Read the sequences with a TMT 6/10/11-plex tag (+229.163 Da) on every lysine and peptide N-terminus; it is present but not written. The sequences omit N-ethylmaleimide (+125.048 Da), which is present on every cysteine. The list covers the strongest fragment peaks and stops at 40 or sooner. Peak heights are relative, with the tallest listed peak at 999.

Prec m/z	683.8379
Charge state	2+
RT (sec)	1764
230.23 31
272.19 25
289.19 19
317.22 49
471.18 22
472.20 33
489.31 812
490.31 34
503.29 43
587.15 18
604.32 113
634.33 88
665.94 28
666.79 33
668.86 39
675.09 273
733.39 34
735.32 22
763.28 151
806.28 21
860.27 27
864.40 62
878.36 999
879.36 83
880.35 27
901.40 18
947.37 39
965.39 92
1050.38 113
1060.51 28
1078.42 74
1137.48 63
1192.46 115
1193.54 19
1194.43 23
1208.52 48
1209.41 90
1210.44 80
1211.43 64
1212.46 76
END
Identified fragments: 489.31 [y4], 604.32 [y5 +D], 733.39 [y6 +E], 864.40 [y7 +M], 1050.38 [y8 +W], 317.22 [b1 +S], 503.29 [b2 +W], 634.33 [b3 +M], 763.28 [b4 +E], 878.36 [b5 +D], 965.39 [b6 +S], 1078.42 [b7 +L], 1192.46 [b8 +N], 272.19 [y2-NH3], 471.18 [y4-H2O], 472.20 [y4-NH3], 860.27 [b5-H2O], 947.37 [b6-H2O], 1060.51 [b7-H2O], 735.32 [a4], 675.09 [precursor-H2O++], 490.31 [y4 iso1], 879.36 [b5 iso1], 1193.54 [b8 iso1]
Best hit: SWMEDSLNR
Confidence: near certain, 99%
PTMs: only the fixed ones
Molecular formula: C55[13C]4H92N15[15N]O19S
Monoisotopic mass: 1365.6550 Da
Mass error: +4.6 ppm
Matched intensity: 83%
Backbone bonds with an ion: 8 of 8
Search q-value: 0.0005
Protein's organism: Mus musculus
Observed mass: 1365.661 Da
Stretches of unproven order: none

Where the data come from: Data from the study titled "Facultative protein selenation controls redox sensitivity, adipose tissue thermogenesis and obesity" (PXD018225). Material from Mus musculus was analysed. Tissue homogenized with TCEP and iodoacetamide or NEM alkylation, LysC/trypsin digestion, C18 SPE; nanoLC C18 180 min gradient, data-dependent MS/MS on Orbitrap (Fusion/Velos), some experiments with TMT SPS-MS3 quantitation. Digestion was done with trypsin. Spectra were acquired by CID fragmentation; the instrument was LTQ Orbitrap Velos. MS2 resolution: low (0.5 m/z tolerance).